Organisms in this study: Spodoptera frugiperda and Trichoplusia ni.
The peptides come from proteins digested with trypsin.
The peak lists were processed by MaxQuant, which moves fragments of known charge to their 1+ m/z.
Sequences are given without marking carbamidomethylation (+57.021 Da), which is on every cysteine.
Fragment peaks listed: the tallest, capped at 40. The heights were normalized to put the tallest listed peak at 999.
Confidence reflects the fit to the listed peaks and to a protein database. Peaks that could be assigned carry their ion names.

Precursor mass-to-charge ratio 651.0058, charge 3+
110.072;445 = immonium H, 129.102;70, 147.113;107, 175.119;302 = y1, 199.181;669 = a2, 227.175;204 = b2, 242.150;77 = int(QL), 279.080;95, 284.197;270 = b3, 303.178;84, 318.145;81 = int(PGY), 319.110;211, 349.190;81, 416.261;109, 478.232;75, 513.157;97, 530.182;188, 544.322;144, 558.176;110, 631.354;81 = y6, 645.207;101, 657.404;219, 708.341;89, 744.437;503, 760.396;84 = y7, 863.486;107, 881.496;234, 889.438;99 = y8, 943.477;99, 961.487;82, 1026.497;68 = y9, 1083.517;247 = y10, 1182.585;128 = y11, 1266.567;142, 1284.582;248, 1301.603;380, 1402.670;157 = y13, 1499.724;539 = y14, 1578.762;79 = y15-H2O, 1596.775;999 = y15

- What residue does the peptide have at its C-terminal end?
  R, arginine.

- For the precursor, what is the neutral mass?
  Applying (m/z − 1.00728) × 3 yields 1949.996 Da.

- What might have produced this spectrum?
  LIGAPPGYVGHEEGGQLTR - 99%

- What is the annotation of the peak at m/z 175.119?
  The peak at m/z 175.119 is assigned to y1, which represents the last residue (R), charge 1+.

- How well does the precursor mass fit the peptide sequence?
  With a calculated m/z of 651.0059, the error comes to -0.2 ppm.